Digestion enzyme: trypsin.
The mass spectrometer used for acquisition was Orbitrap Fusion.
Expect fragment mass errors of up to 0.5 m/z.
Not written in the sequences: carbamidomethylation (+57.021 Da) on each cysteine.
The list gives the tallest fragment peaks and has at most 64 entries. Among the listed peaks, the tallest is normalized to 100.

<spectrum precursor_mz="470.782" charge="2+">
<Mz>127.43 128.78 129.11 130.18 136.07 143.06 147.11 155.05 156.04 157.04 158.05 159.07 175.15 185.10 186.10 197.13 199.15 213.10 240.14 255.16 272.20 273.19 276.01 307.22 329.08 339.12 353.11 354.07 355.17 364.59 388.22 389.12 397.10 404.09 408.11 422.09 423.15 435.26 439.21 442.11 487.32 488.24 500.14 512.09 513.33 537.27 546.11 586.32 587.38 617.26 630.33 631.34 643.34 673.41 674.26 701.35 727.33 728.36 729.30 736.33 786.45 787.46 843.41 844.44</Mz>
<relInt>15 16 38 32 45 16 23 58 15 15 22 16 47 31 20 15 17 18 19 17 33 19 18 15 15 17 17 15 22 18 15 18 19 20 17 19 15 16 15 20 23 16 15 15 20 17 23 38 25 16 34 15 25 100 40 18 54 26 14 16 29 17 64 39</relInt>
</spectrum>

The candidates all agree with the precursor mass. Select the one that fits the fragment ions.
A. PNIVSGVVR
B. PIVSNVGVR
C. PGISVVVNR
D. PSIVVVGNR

(C)
Count the b and y ions that match: 4 for A, 6 for B, 10 for C and 7 for D.

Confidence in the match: 99%
Identified fragments:
y(6)	673.41
y(8)	843.41
b(2)	155.05
y(1)	175.15
y(6) iso1	674.26
y(8) iso1	844.44
y(5)	586.32
y(7)	786.45
y(4)	487.32
b(4)	355.17
y(1)-NH3	158.05
a(3)	240.14
y(7) iso1	787.46
y(1)-H2O	157.04
y(3)	388.22